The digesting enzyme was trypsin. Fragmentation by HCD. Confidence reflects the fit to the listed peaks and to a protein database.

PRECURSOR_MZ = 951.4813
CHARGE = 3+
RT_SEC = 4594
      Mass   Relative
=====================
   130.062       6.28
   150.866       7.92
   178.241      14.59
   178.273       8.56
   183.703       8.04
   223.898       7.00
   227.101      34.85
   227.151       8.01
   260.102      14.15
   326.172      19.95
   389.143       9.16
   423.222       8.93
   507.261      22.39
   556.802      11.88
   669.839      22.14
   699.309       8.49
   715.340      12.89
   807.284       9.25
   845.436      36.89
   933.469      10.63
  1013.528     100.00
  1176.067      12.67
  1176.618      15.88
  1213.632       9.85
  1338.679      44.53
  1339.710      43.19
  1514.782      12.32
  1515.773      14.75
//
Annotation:
y7	845.436
y7^2	423.222
y9 +PA	1013.528
y9^2	507.261
y10^2 +V	556.802
y12 +PE	1338.679
y12^2	669.839
b3 +GMA	260.102
b4 +E	389.143
b7 +LNV	715.340
internal PE	227.101
Peptide: GMAELNVQESKVEVPEVPAPTKNEEK
Reliability: 90%
Modifications: none | Molecular formula: C122H202N32O44S | Calculated mass: 2851.4273 Da | Error: -1.8 ppm | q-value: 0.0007 | Neutral mass: 2851.422 Da | Stretches of unproven order: G1-A3, L5-V7, Q8-V14, P15-E16, P18-A19, P20-K26